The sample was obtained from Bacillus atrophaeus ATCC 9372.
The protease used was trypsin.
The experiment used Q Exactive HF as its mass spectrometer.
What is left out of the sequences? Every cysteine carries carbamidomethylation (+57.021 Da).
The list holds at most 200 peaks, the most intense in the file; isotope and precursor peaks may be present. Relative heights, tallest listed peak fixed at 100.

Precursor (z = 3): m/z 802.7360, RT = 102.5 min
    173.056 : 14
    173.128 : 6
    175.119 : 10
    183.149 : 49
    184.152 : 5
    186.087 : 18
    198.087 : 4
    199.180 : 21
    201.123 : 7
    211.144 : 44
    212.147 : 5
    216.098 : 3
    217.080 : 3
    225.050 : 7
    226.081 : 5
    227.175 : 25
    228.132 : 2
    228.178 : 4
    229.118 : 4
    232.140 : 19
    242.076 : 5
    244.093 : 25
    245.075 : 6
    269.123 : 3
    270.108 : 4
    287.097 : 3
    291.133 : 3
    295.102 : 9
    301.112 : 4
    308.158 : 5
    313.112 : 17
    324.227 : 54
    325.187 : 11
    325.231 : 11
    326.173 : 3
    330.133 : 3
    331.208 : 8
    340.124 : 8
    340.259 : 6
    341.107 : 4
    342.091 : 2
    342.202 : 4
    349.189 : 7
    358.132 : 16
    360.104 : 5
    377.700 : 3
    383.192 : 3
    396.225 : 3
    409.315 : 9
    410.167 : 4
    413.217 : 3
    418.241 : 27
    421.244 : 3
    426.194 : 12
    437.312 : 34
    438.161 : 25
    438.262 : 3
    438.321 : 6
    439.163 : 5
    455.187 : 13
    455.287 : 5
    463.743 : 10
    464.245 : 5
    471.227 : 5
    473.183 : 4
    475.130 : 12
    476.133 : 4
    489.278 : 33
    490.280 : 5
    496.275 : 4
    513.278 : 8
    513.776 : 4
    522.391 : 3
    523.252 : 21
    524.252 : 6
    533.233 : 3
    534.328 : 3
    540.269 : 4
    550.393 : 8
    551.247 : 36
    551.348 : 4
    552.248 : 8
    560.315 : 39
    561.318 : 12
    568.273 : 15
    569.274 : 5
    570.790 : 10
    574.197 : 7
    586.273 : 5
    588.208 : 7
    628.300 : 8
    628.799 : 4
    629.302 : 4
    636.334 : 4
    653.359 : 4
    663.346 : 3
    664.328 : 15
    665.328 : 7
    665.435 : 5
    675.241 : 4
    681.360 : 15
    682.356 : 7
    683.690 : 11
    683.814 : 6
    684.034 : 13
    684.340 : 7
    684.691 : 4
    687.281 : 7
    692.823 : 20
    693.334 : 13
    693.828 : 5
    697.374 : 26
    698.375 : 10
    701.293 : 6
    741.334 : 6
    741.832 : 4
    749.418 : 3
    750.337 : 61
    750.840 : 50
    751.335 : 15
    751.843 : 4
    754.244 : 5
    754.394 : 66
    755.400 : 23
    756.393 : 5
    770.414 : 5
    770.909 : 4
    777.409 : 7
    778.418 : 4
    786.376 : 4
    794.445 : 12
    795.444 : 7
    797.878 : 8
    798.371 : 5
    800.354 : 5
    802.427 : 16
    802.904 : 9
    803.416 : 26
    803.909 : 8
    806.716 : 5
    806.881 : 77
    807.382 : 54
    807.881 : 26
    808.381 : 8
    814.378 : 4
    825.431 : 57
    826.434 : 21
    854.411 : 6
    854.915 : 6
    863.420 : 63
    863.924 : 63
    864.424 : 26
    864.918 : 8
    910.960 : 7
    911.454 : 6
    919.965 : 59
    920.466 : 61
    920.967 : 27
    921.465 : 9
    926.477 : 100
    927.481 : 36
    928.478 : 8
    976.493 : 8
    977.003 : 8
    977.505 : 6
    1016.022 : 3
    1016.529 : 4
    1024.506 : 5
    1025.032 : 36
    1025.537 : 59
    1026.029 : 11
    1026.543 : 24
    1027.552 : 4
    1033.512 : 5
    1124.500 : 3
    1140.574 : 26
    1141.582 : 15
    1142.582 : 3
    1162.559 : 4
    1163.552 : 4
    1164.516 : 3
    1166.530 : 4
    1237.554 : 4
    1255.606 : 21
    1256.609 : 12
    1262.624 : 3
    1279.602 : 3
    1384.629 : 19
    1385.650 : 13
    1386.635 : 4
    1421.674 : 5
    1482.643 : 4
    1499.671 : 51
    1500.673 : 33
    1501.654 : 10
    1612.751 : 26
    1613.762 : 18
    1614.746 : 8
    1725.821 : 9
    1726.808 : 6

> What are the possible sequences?
GDANPILLIDEDDVTAGHAASVGR [secure]

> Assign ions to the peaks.
175.119: y1
232.140: y2
331.208: y3
418.241: y4
489.278: y5
560.315: y6
697.374: y7
349.189: y7++
754.394: y8
377.700: y8++
825.431: y9
413.217: y9++
926.477: y10
463.743: y10++
1025.537: y11
513.278: y11++
1140.574: y12
570.790: y12++
1255.606: y13
628.300: y13++
1384.629: y14
692.823: y14++
1499.671: y15
750.337: y15++
1612.751: y16
806.881: y16++
1725.821: y17
863.420: y17++
919.965: y18++
976.493: y19++
1025.032: y20++
173.056: b2
244.093: b3
358.132: b4
455.187: b5
568.273: b6
681.360: b7
794.445: b8
683.814: y14-H2O++
1482.643: y15-NH3
741.334: y15-H2O++
797.878: y16-H2O++
854.411: y17-H2O++
910.960: y18-H2O++
1016.022: y20-H2O++
226.081: b3-H2O
340.124: b4-H2O
341.107: b4-NH3
438.161: b5-NH3
551.247: b6-NH3
663.346: b7-H2O
664.328: b7-NH3
777.409: b8-NH3
216.098: a3
653.359: a7
173.128: internal-VT-CO
183.149: internal-PI-CO
186.087: internal-AN
199.180: internal-IL-CO
201.123: internal-VT
211.144: internal-PI
217.080: internal-DE-CO
227.175: internal-IL
229.118: internal-ID
245.075: internal-DE
301.112: internal-DAN
324.227: internal-PIL
325.187: internal-NPI
340.259: internal-ILL
342.091: internal-DED-H2O
342.202: internal-LID
360.104: internal-DED
396.225: internal-ANPI
437.312: internal-PILL
455.287: internal-LLID
473.183: internal-IDED
475.130: internal-DEDD
550.393: internal-PILLI
184.152: internal-PI-CO iso1
212.147: internal-PI iso1
228.178: internal-IL iso1
325.231: internal-PIL iso1
439.163: b5-NH3 iso1
464.245: y10++ iso1
476.133: internal-DEDD iso1
490.280: y5 iso1
513.776: y11++ iso1
552.248: b6-NH3 iso1
561.318: y6 iso1
569.274: b6 iso1
628.799: y13++ iso1
629.302: y13++ iso2
665.328: b7-NH3 iso1
698.375: y7 iso1
741.832: y15-H2O++ iso1
750.840: y15++ iso1
751.335: y15++ iso2
751.843: y15++ iso3
755.400: y8 iso1
778.418: b8-NH3 iso1
795.444: b8 iso1
807.382: y16++ iso1
807.881: y16++ iso2
808.381: y16++ iso3
826.434: y9 iso1
854.915: y17-H2O++ iso1
863.924: y17++ iso1
864.424: y17++ iso2
911.454: y18-H2O++ iso1
920.466: y18++ iso1
920.967: y18++ iso2
921.465: y18++ iso3
927.481: y10 iso1
928.478: y10 iso2
977.003: y19++ iso1
977.505: y19++ iso2
1016.529: y20-H2O++ iso1
1026.543: y11 iso1
1027.552: y11 iso2
1141.582: y12 iso1
1142.582: y12 iso2
1256.609: y13 iso1
1500.673: y15 iso1
1613.762: y16 iso1

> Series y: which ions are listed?
y1, y2, y3, y4, y5, y6, y7, y8, y9, y10, y11, y12, y13, y14, y15, y16, y17, y18, y19 and y20.